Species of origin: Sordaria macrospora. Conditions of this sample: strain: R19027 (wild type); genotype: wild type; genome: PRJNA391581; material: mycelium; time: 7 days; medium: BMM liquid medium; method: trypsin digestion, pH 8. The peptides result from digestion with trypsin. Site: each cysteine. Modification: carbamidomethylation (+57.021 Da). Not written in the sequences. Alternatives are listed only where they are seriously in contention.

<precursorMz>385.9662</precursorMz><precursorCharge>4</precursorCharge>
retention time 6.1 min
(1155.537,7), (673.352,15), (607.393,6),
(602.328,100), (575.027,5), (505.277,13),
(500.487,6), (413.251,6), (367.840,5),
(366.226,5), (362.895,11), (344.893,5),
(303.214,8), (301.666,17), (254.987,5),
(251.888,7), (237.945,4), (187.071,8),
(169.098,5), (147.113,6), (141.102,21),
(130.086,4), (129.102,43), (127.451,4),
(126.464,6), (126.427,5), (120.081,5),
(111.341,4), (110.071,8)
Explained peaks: {"y1 +K": 147.113, "y2 +R": 303.214, "y4 +SD": 505.277, "y4 3+": 169.098, "y5 +P": 602.328, "y5 2+": 301.666, "b4": 413.251, "y1-H2O": 129.102, "y1-NH3": 130.086, "EG internal": 187.071}
Best candidate: VKGQLQEGVPSDRK
Estimated probability: 90%
Runners-up: none found
Chemical formula: C65H113N21O22 | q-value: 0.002 | Source protein: Mannosyl-oligosaccharide glucosidase (SMACR_02532, A0A8S8ZRW4) | Protein's organism: Sordaria macrospora | Order taken from the database: V1-Q4, L5-V9, S11-D12